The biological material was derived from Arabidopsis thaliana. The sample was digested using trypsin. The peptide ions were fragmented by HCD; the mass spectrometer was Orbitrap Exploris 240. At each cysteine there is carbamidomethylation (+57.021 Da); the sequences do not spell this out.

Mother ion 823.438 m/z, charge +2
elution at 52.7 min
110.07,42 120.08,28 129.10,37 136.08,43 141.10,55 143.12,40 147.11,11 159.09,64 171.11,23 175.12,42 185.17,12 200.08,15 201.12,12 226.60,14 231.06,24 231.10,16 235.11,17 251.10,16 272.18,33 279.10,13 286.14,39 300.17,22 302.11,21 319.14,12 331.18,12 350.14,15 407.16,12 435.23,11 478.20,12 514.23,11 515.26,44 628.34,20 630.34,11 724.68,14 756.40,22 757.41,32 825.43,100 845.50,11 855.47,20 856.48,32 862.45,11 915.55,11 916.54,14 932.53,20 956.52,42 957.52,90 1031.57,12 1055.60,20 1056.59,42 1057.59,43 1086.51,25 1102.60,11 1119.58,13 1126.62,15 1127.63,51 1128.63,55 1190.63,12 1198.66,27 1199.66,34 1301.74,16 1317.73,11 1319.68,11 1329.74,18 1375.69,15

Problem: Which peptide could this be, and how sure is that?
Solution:
  GIDYAAVTVQLPGGER, confident, 99%

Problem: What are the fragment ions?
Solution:
- 136.08: immonium Y
- 143.12: a2
- 171.11: b2
- 175.12: y1
- 286.14: b3
- 350.14: internal DYA
- 515.26: y5
- 628.34: y6
- 756.40: y7
- 855.47: y8
- 956.52: y9
- 1055.60: y10
- 1126.62: y11

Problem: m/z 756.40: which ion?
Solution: The ion at m/z 756.40 is y7, corresponding to the last 7 residues (QLPGGER), charge 1+.

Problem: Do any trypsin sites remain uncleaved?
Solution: Count: 0.